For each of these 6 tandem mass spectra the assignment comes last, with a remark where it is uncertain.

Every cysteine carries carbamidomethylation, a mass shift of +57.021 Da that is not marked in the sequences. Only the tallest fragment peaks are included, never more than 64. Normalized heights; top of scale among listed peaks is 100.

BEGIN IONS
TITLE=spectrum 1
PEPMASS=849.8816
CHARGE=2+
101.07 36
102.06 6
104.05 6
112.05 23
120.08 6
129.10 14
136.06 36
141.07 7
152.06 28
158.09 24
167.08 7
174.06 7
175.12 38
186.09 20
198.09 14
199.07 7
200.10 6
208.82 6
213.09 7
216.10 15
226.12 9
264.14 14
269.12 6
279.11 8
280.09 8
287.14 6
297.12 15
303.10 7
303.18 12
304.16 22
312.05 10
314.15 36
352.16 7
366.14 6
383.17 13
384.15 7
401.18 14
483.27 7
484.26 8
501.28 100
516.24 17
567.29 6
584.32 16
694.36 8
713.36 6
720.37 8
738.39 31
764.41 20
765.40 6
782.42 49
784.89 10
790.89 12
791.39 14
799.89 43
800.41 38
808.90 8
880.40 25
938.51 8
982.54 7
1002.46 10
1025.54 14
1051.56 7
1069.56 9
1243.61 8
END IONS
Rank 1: NAQSMSSLPTT[Phospho]PTQR, highly likely or NAQSMSSLPT[Phospho]TPTQR, less likely
The peaks do not settle the modification site.
Annotated peaks for the leading candidate:
101.07  immonium Q
104.05  immonium M
158.09  a2+
175.12  y1+
186.09  b2+
198.09  int(QS-H2O)
200.10  int(AQ)
216.10  int(QS)
269.12  int(AQS-H2O)
287.14  int(AQS)
297.12  b3-NH3+
303.18  y2+
314.15  b3+
383.17  b4-H2O+
384.15  b4-NH3+
401.18  b4+
483.27  y4-H2O+
484.26  y4-NH3+
501.28  y4+
584.32  y5-H3PO4+
782.42  y7-H3PO4+
880.40  y7+
982.54  y9-H3PO4+
1069.56  y10-H3PO4+

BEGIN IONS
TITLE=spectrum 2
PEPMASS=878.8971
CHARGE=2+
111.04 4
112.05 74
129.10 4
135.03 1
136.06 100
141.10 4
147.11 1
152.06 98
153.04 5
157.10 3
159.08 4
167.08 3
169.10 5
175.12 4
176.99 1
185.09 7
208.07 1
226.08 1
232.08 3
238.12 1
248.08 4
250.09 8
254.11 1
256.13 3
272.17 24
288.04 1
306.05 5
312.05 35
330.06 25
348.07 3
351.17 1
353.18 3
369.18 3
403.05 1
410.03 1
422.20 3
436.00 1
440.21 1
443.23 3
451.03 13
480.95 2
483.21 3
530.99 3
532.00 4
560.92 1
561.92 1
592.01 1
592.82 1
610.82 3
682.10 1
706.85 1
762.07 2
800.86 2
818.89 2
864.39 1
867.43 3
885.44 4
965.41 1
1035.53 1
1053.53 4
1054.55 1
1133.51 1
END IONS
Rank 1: APSPSPSPAPPSGSST[Phospho]PR, less likely or APSPSPSPAPPSGS[Phospho]STPR, less likely or APSPSPSPAPPS[Phospho]GSSTPR, less likely or APSPSPSPAPPSGSS[Phospho]TPR, less likely
The peaks do not settle the modification site.
Annotated peaks for the leading candidate:
141.10  a2+
169.10  b2+
175.12  y1+
238.12  b3-H2O+
256.13  b3+
272.17  y2+
353.18  b4+
422.20  b5-H2O+
440.21  b5+
483.21  y9++
867.43  y9-H3PO4+
965.41  y9+
1035.53  y11-H3PO4+
1133.51  y11+

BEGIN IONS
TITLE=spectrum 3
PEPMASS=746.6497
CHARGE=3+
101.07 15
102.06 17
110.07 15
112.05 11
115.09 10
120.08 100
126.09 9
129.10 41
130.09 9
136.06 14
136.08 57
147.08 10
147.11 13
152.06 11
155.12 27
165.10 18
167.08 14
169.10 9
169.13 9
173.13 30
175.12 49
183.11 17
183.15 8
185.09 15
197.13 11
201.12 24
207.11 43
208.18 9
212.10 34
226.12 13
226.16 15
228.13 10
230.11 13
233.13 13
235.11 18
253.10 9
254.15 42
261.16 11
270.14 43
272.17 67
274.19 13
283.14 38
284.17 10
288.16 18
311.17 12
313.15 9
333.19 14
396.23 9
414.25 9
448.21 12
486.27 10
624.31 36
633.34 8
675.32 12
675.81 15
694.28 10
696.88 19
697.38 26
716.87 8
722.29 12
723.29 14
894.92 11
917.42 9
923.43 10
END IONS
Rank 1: S[Phospho]LAGVLRPSS[Phospho]PTSMMDDSAR, about even or S[Phospho]LAGVLRPS[Phospho]SPTSMMDDSAR, less likely or S[Phospho]LAGVLRPSSPTS[Phospho]MMDDSAR, less likely or S[Phospho]LAGVLRPSSPT[Phospho]SMMDDSAR, less likely
The peaks do not settle the modification site.
Annotated peaks for the leading candidate:
175.12  y1+
183.11  b2-H3PO4+
253.10  a2+
254.15  b3-H3PO4+
311.17  b4-H3PO4+
333.19  y3+
448.21  y4+
694.28  y6+
894.92  y17-H3PO4++

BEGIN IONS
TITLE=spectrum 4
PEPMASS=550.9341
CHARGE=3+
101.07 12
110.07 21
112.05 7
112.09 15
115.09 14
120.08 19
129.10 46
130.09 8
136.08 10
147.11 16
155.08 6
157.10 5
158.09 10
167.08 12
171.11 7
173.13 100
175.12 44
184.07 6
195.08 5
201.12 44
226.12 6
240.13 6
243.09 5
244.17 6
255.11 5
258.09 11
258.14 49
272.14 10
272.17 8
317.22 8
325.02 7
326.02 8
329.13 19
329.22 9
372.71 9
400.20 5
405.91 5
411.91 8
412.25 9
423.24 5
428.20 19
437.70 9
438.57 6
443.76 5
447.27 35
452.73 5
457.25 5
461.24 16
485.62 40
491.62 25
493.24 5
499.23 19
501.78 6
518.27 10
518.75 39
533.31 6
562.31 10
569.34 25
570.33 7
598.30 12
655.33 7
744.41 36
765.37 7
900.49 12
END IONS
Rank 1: LGS[Phospho]PRS[Phospho]PARPPSLR, highly likely
Annotated peaks:
112.09  immonium R-NH3
158.09  y1-NH3+
171.11  b2+
175.12  y1+
240.13  b3-H3PO4+
438.57  y11+++
447.27  y8++
518.27  precursor-H3PO4+++
569.34  y5+

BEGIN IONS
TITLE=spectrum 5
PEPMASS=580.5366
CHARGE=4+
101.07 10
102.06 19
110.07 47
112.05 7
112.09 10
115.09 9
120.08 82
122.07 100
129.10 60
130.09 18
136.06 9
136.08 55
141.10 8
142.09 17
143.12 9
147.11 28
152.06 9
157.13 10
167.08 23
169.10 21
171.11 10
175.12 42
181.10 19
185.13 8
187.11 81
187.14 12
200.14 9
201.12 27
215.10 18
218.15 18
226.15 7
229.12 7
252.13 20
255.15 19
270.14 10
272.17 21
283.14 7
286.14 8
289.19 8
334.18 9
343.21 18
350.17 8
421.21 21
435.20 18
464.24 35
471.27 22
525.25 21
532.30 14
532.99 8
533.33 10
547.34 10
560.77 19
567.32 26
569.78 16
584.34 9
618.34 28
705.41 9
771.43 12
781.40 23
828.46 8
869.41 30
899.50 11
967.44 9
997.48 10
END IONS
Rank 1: RTHS[Phospho]PPIPTAIASEYFQAPR, highly likely or RT[Phospho]HSPPIPTAIASEYFQAPR, less likely
The peaks do not settle the modification site.
Annotated peaks for the leading candidate:
101.07  immonium Q
102.06  immonium E
110.07  immonium H
112.09  immonium R-NH3
120.08  immonium F
136.08  immonium Y
175.12  y1+
252.13  int(PTA-H2O)
255.15  y2-NH3+
270.14  int(PTA)
272.17  y2+
343.21  y3+
435.20  b7++
464.24  b4-H3PO4+
471.27  y4+
525.25  b9-H2O++
560.77  b10-H2O++
569.78  b10++
618.34  y5+
771.43  b7-H3PO4+
781.40  y6+
869.41  b7+
997.48  y8+

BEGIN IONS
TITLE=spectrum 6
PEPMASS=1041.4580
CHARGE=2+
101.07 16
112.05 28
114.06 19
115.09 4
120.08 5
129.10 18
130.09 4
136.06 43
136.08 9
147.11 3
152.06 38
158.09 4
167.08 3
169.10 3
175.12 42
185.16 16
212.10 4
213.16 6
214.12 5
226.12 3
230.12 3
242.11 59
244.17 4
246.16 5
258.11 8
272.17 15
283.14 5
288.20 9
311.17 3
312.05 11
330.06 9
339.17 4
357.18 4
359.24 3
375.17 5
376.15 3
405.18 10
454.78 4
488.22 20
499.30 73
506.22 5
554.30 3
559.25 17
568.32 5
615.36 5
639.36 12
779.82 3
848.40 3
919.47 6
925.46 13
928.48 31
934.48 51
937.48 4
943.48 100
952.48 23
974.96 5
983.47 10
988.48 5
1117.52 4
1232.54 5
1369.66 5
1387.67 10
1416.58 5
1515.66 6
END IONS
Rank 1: [Acetyl]-AQYTASTGSS[Phospho]LRAS[Phospho]PNLR, less likely or [Acetyl]-AQYTASTGS[Phospho]SLRAS[Phospho]PNLR, less likely or [Acetyl]-AQYTAS[Phospho]TGSSLRAS[Phospho]PNLR, less likely or [Acetyl]-AQYTAST[Phospho]GSSLRAS[Phospho]PNLR, less likely
The peaks do not settle the modification site.
Annotated peaks for the leading candidate:
101.07  immonium Q
114.06  b1+
136.08  immonium Y
158.09  y1-NH3+
175.12  y1+
214.12  a2+
242.11  b2+
288.20  y2+
405.18  b3+
488.22  b4-H2O+
499.30  y4+
506.22  b4+
559.25  b5-H2O+
568.32  y5-H3PO4+
639.36  y6-H3PO4+

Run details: Sample: Neurospora crassa. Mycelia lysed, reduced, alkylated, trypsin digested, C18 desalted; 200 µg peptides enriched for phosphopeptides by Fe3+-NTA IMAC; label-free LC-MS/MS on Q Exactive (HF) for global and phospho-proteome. Enzyme: trypsin.